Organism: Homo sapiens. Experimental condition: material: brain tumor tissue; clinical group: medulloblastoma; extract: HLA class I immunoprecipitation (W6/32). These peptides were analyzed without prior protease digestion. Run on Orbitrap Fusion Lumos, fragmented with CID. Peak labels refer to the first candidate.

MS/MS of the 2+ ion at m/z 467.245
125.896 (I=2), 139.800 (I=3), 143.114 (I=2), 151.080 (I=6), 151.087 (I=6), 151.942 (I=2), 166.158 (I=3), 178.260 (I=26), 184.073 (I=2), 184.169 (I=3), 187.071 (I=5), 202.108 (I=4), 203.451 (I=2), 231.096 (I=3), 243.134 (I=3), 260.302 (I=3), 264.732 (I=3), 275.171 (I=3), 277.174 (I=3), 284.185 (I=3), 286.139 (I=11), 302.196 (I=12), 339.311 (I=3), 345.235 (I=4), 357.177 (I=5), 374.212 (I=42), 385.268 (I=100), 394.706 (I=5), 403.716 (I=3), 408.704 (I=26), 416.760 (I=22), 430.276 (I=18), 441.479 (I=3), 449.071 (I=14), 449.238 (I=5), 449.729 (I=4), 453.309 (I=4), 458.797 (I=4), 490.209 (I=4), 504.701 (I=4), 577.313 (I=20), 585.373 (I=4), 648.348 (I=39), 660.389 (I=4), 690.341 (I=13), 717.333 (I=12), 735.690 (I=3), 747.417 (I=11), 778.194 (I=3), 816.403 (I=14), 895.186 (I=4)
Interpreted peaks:
- 374.21: y7^2+
- 648.35: y6
- 408.70: b8^2+
- 577.31: y5
- 430.28: y4
- 816.40: b8
- 717.33: b7
- 286.14: b3
- 747.42: y7
- 187.07: b2
- 357.18: b4
Best hit: GEVAM[+15.9949]GRVV (confidence 99%)
Modifications: oxidation on M5 | Chemical formula: C38H68N12O13S | Theoretical neutral mass: 932.4750 Da | Explained intensity: 40% | Bonds covered: 6 of 8 | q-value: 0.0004 | Source protein: Protein RRP5 homolog (PDCD11, Q14690) | Position in protein: 1230-1238 | Neutral mass: 932.475 Da | Residues the ladder does not order: G1-E2, G6-R7